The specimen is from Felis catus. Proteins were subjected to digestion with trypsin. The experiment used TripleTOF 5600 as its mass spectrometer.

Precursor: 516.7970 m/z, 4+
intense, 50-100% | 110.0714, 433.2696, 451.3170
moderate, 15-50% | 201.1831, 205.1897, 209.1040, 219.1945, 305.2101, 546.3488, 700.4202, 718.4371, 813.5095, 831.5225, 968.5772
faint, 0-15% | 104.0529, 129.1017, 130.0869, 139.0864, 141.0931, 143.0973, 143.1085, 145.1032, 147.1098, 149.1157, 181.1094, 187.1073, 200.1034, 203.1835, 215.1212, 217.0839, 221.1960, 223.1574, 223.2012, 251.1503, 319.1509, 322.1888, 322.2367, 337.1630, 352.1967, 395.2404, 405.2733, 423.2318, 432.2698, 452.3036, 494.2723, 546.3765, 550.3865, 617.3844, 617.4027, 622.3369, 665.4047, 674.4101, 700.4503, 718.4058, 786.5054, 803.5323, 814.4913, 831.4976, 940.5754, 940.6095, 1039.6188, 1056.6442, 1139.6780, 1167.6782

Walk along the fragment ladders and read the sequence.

In neutral form, the 4+ precursor at m/z 516.7970 has a mass of 2063.159 Da.

The y series is read from the C-terminus and starts from water plus a proton (19.018):
y1 451.3170: +432.2992 = K(+304.21)
y2 550.3865: +99.0695 = V
y3 665.4047: +115.0182 = D
From the last y ion to the intact peptide (MH+): 1398.76 = residues left unassigned

For the b series, read from the N-terminus and start from a proton (1.007):
b1 433.2696: +432.2623 = Q with the terminal +304.21
b2 546.3488: +113.0792 = L/I
b3 617.3844: +71.0356 = A
b4 718.4371: +101.0527 = T
b5 831.5225: +113.0854 = L/I
b6 968.5772: +137.0547 = H
b7 1039.6188: +71.0416 = A
b8 1167.6782: +128.0594 = Q

b 1167.6782 plus y 665.4047 differs from the neutral mass plus two protons by 232.09 = a gap that could be M + T

Reading, N- to C-terminus: (itraq8)-QLATLHAQ[gap 232.09]DVK(itraq8) (unresolved stretches are given as masses). I and L are not distinguished.

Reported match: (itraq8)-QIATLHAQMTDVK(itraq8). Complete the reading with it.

Gap 232.09 -> MT (232.088)
Its calculated mass is 2063.166 Da, and the precursor gives 2063.159.

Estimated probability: 99%
Ions assigned: 104.05 (immonium M), 110.07 (immonium H), 181.11 (internal HA-CO), 200.10 (internal AQ), 209.10 (internal HA), 251.15 (internal LH), 305.21 (cleaved tag), 322.19 (internal LHA), 337.16 (internal HAQ), 352.20 (internal TLH), 405.27 (a1), 423.23 (internal ATLH), 433.27 (b1), 451.32 (y1), 546.35 (b2), 550.39 (y2), 617.38 (b3), 665.40 (y3), 700.42 (b4-H2O), 718.44 (b4), 813.51 (b5-H2O), 814.49 (b5-NH3), 831.52 (b5), 968.58 (b6), 1039.62 (b7), 1139.68 (a8), 1167.68 (b8)